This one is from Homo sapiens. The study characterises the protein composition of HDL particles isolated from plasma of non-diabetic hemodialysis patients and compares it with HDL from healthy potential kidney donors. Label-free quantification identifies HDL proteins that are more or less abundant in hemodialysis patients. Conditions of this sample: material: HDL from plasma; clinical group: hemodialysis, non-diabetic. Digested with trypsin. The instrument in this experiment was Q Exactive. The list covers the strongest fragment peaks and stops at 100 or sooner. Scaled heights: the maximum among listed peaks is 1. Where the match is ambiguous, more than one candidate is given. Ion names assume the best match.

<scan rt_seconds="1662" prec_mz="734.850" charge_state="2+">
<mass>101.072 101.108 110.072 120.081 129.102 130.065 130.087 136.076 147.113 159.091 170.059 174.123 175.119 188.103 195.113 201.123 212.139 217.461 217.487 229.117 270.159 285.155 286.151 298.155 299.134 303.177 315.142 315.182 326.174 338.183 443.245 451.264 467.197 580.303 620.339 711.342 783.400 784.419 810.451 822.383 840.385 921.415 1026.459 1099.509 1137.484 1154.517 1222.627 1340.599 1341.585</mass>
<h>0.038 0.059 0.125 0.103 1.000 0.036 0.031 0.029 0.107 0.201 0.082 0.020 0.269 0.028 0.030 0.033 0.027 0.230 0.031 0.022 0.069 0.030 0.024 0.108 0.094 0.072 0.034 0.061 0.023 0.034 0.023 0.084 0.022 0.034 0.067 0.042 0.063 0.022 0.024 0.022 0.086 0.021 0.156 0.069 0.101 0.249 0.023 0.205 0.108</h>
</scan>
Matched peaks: 101.072 imm. Q, 101.108 a1, 136.076 imm. Y, 159.091 imm. W, 175.119 y1, 298.155 b2-NH3, 315.182 b2, 338.183 y2, 443.245 b3, 451.264 y3, 580.303 y4, 711.342 y5, 822.383 y6-H2O, 840.385 y6, 1026.459 y7, 1137.484 y8-NH3, 1154.517 y8, 1340.599 y9
Peptide candidates:
1) KWQE(+57.02)EMELYR (prob. 0.75)
Precursor neutral mass: 1467.685 Da